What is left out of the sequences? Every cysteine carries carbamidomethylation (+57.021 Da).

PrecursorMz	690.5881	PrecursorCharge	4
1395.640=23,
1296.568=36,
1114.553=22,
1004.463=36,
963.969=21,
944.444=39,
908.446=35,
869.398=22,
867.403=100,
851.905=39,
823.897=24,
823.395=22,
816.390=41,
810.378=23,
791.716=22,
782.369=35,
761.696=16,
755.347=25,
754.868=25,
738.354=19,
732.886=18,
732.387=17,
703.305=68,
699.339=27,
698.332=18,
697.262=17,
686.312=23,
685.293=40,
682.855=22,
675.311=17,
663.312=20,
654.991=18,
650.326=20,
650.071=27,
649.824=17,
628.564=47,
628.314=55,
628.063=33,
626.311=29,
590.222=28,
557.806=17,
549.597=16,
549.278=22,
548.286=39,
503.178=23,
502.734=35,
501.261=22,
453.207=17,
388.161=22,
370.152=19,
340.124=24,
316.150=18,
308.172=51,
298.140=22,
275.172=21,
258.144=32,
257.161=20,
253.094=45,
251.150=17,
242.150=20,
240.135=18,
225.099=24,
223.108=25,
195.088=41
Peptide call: YSHDSIIQIGHLVYEHGFDCLQK (confidence 0.99)
Elemental formula: C124H183N33O37S | Error: +2.2 ppm | Backbone bonds with an ion: 18 of 22 | Precursor neutral mass: 2758.323 Da | Order taken from the database: D4-S5, Y14-E15, C20-L21, Q22-K23
Assigned peaks: y2+ (275.172), y4+ (548.286), y5+ (663.312), y6+ (810.378), y7+ (867.403), y8+ (1004.463), y8++ (502.734), y10+ (1296.568), y11+ (1395.640), y12++ (754.868), y13++ (823.395), y14++ (851.905), y15++ (908.446), y21++++ (628.063), y22++++ (649.824), b3+ (388.161), b5+ (590.222), b6+ (703.305), b7+ (816.390), b8+ (944.444), b10+ (1114.553), b11++ (626.311), b12++ (682.855), b13++ (732.387), y2-H2O+ (257.161), y2-NH3+ (258.144), y16-NH3++ (963.969), b3-H2O+ (370.152), b6-H2O+ (685.293), a2+ (223.108), a6+ (675.311), internal GH (195.088), internal SH (225.099), internal IQ (242.150), internal HL (251.150), internal HD (253.094), internal DSI-H2O (298.140), internal IGH (308.172), internal DSI (316.150), internal SHD (340.124), internal HDSI (453.207), y21++++ isotope (628.314), y21++++ 2nd isotope (628.564), y22++++ isotope (650.071), y22++++ 2nd isotope (650.326), b13++ isotope (732.886), y13++ isotope (823.897)

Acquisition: The runs appear to be proteomic (1 µg total) injections of what may be sand samples, possibly extracted with acetic acid. They fall into two groups (e1 and e2) with three runs each. Digest: trypsin. The experiment used HCD for fragmentation.